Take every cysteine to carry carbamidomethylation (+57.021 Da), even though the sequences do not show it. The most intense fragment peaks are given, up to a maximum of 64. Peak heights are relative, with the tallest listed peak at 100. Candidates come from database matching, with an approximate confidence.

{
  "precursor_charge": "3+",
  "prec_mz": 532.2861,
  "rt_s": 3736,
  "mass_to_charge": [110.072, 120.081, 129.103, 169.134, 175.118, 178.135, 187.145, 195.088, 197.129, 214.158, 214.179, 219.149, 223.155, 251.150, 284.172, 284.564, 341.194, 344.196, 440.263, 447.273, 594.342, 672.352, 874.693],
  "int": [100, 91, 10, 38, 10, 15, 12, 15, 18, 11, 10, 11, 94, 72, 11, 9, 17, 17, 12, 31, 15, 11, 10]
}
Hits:
1) HIPVFVTETMVGHK (0.99)
Theoretical neutral mass: 1593.8337 Da
Precursor mass error: +1.7 ppm
Cleavages seen: 7 of 13
Source protein: Small ribosomal subunit protein uS19 (rpsS, A0A147EWT3)
Residues: 57-70
Observed mass: 1593.836 Da
Ions assigned: 284.172 = y2, 341.194 = y3, 440.263 = y4, 672.352 = y6, 251.150 = b2, 447.273 = b4, 594.342 = b5, 129.103 = y1-18, 223.155 = a2, 169.134 = internal PV-28, 195.088 = internal GH, 197.129 = internal PV, 344.196 = internal PVF, 110.072 = imm(H), 120.081 = imm(F)

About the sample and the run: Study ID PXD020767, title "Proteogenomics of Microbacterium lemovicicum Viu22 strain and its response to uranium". The sample was sourced from Microbacterium sp. LEw-1055. Experimental condition: strain: Viu22. The sample was digested using trypsin. These spectra were measured on Q Exactive HF.